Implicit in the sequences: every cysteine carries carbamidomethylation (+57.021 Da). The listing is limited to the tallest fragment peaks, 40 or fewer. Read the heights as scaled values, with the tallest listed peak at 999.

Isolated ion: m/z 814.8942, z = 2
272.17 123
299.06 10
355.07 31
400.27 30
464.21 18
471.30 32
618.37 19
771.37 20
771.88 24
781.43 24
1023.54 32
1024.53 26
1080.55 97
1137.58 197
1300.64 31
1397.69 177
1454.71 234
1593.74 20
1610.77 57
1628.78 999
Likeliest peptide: SSGPYGGGGQYFAKPR, confident, 99%
Modifications: none
Calculated mass: 1627.7743 Da
Precursor mass error: -0.3 ppm
Intensity explained: 91%
Cleavages seen: 11 of 15
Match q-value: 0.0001
Source protein: Heterogeneous nuclear ribonucleoprotein A1 (HNRNPA1, P09651)
Residues: 337-352
Organism: Homo sapiens
Neutral mass: 1627.774 Da
Peak assignments:
1628.78 → precursor
1454.71 → y14
1137.58 → y11
1397.69 → y13
272.17 → y2
1080.55 → y10
1023.54 → y9
471.30 → y4
1300.64 → y12
400.27 → y3
781.43 → y6
618.37 → y5

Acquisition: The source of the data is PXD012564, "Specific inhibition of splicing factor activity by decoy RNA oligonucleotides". Biological source: Homo sapiens. The sample: strain: HEK293; material: nuclear extract; extract: biotinylated RNA oligonucleotide pull-down. The digest was prepared with trypsin. Spectra from Q Exactive. The software merged each recognised isotope cluster into one peak at charge 1.